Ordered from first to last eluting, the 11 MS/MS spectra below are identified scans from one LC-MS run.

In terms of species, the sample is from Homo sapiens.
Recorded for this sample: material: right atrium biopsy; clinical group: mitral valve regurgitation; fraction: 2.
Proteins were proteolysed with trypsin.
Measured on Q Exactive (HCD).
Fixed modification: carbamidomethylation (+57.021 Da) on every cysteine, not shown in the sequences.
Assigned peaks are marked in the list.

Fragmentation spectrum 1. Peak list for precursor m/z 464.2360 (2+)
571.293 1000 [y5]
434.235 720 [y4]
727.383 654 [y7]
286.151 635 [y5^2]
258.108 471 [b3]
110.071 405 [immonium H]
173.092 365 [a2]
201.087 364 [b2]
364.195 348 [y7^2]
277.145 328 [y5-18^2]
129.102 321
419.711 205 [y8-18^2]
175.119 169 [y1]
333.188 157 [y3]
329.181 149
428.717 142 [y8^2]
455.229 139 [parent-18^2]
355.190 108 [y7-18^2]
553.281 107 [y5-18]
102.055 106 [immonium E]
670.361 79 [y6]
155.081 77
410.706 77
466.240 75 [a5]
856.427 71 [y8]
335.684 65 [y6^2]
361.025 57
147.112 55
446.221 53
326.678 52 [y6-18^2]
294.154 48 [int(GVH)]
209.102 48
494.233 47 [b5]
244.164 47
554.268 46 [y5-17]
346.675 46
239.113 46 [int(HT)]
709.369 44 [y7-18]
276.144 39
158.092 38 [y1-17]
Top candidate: AEGVHTSAR
Probability correct: 99%
Runners-up: -

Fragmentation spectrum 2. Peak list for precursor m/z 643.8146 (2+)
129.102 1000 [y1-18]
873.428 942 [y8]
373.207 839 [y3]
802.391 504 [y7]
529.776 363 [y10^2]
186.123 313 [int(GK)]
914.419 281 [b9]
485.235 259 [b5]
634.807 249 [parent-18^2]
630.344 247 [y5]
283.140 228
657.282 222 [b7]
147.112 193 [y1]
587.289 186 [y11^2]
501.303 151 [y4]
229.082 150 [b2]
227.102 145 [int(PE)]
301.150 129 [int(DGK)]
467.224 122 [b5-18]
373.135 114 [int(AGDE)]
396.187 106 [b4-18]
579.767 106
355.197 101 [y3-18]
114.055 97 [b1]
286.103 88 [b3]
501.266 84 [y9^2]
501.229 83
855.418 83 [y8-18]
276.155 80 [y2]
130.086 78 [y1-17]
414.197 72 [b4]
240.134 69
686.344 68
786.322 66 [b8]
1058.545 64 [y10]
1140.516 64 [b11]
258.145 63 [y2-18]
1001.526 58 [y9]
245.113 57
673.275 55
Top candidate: (ac)-ADGKAGDEKPEK
Probability correct: 99%
Runners-up: -

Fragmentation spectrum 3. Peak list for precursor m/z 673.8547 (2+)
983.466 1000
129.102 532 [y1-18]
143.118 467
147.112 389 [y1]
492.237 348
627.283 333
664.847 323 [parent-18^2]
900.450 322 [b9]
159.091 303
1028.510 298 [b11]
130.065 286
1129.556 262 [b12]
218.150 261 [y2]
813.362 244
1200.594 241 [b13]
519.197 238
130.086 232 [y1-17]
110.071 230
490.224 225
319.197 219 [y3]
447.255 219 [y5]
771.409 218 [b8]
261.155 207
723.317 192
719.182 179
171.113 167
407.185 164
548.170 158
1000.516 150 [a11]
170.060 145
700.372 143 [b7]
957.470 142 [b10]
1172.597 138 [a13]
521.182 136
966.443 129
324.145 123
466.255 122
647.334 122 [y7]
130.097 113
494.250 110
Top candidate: GRGTSQLAEGATAK
Probability correct: 99%
Runners-up: -

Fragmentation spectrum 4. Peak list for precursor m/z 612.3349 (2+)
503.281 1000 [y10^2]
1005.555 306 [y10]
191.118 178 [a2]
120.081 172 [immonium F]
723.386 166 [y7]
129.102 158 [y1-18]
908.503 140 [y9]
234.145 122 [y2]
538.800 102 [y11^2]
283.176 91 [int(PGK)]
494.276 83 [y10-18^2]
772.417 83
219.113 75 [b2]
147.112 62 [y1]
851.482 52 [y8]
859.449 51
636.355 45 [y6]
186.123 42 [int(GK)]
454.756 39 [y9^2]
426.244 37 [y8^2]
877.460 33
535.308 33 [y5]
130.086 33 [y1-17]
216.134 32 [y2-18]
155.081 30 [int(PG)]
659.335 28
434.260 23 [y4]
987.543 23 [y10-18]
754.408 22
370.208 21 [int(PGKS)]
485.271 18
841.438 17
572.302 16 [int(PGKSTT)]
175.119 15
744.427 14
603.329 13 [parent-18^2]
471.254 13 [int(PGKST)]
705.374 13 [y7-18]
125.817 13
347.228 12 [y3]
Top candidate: FAPGKSTTSISK
Probability correct: 99%
Runners-up: -

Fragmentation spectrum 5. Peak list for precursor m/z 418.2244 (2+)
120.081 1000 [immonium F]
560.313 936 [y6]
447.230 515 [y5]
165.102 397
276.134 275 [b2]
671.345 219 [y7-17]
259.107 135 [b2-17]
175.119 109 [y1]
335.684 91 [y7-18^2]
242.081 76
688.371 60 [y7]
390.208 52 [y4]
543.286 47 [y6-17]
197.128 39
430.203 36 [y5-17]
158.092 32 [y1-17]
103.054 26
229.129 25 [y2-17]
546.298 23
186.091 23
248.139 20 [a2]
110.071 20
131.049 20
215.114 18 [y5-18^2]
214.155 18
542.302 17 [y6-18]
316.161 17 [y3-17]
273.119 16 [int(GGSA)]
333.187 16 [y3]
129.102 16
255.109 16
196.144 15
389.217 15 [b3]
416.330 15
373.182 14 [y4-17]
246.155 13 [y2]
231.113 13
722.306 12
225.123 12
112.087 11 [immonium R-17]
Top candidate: FQLGGSAR
Probability correct: 99%
Runners-up: -

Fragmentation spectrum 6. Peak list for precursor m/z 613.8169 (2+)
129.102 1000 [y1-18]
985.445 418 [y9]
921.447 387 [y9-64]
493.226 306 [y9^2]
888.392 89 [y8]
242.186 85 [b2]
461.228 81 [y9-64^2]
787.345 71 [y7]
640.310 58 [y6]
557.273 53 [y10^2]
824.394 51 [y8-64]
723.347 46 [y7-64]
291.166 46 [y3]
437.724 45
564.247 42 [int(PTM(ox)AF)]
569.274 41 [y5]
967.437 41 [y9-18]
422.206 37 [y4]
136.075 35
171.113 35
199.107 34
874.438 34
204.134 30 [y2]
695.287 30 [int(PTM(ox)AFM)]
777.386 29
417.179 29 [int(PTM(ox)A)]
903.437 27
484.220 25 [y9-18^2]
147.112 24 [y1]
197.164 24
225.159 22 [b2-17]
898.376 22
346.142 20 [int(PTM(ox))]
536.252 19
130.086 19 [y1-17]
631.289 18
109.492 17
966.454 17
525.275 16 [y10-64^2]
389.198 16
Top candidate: LKPTM(ox)AFMSGK
Probability correct: 99%
Runners-up: -

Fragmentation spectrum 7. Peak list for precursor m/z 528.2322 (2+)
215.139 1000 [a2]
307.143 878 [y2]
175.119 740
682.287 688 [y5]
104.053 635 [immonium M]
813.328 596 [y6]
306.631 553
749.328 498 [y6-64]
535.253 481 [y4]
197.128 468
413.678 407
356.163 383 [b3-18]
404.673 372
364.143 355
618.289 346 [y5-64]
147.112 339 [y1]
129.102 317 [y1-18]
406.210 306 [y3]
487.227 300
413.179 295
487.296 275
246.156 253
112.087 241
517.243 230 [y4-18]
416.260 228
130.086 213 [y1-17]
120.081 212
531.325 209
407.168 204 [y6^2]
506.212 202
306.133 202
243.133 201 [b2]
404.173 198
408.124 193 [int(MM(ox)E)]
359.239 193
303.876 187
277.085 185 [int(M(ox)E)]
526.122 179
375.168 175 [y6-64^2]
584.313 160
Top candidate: ELMM(ox)EVCK
Probability correct: 99%
Runners-up: -

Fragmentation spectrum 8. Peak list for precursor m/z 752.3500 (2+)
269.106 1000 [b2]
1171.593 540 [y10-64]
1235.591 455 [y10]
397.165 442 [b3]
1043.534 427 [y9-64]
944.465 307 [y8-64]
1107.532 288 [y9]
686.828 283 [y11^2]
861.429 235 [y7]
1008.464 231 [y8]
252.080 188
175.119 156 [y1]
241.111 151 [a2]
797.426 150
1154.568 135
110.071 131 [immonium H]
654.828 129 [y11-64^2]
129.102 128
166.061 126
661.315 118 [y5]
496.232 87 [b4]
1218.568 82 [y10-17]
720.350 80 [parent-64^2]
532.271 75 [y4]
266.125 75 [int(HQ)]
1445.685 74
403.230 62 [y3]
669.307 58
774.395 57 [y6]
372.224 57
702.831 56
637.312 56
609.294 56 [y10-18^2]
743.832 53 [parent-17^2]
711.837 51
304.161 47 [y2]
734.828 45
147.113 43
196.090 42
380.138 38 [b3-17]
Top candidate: MHQVM(ox)SIEEVER
Probability correct: 99%
Runners-up: -

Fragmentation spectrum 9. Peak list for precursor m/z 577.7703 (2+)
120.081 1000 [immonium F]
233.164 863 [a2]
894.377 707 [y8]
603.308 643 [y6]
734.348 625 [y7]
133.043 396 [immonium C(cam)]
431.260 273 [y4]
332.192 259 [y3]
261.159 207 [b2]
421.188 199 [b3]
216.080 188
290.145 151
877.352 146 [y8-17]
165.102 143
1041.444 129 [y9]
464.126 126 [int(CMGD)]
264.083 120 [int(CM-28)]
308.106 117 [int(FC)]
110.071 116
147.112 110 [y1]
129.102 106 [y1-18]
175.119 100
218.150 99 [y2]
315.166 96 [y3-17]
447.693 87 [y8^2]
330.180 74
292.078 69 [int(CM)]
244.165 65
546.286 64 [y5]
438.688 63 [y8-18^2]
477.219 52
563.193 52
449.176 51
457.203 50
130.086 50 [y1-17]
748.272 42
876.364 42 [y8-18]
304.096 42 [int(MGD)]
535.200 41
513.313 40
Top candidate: LFCMGDVNAK
Probability correct: 99%
Runners-up: -

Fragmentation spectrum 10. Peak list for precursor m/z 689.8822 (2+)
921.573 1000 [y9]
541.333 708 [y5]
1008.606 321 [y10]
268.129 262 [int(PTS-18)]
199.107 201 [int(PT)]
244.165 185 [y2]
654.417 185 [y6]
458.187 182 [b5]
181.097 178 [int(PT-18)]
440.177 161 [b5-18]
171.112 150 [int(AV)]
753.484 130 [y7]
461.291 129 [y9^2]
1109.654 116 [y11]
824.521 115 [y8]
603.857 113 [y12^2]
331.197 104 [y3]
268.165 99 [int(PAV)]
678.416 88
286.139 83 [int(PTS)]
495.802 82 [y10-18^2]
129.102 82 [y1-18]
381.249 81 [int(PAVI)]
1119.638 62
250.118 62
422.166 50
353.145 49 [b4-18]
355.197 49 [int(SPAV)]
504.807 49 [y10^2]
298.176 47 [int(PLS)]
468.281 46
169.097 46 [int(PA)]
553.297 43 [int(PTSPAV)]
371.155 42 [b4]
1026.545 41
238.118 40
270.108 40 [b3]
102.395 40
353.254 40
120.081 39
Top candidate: GDPTSPAVIPLSPK
Probability correct: 99%
Runners-up: -

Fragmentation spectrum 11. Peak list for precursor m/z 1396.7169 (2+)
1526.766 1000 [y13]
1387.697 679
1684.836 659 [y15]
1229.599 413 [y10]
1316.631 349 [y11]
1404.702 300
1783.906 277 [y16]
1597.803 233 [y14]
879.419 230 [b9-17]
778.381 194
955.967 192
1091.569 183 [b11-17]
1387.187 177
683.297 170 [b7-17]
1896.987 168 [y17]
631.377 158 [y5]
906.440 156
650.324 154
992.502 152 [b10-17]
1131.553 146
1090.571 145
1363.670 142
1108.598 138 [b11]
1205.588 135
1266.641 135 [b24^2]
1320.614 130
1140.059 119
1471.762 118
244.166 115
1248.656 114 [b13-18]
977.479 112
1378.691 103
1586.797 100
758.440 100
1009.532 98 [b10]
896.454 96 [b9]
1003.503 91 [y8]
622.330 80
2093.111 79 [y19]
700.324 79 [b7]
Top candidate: QLNETGGPVLVSAPISPEEQDKLENK
Probability correct: 90%
Runners-up: -